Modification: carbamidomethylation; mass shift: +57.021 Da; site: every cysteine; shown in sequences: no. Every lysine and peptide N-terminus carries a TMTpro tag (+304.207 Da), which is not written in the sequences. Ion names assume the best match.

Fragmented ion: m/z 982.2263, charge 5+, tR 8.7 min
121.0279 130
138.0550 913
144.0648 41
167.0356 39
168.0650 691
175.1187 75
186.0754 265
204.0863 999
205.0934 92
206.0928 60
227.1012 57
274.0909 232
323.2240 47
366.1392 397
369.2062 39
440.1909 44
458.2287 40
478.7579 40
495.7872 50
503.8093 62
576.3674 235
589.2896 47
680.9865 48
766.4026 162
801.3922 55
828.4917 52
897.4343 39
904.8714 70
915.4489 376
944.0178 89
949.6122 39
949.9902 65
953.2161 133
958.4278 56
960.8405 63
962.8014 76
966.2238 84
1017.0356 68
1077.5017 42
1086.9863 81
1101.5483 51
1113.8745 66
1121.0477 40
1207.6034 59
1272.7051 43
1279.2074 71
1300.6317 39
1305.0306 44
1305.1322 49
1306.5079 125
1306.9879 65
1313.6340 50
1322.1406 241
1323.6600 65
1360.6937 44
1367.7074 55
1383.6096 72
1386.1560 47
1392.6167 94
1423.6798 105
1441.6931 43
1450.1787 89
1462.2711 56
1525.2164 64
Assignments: 175.1187 is y1; 915.4489 is y8; 458.2287 is y8++; 1392.6167 is y12; 576.3674 is b3; 897.4343 is y8-H2O; 138.0550 is oxonium HexNAc fragment; 144.0648 is oxonium HexNAc fragment; 168.0650 is oxonium HexNAc-2H2O; 186.0754 is oxonium HexNAc-H2O; 204.0863 is oxonium HexNAc; 366.1392 is oxonium HexHexNAc; 1322.1406 is Y0++; 1423.6798 is Y1++; 1525.2164 is Y2++
Ranking:
  GLTFQQNASSMCVPDQDTAIR with an N-glycan of about 2264 Da, composition not settled [strong, 90%]

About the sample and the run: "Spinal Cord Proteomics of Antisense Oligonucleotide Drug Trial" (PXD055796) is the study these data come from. Species sampled: Homo sapiens. Recorded for this sample: run type: fraction series; material: spinal cord tissue; extract: high-pH reversed-phase peptide fraction; fraction: 62. Cleaved with trypsin. Which instrument and fragmentation? Orbitrap Astral and HCD.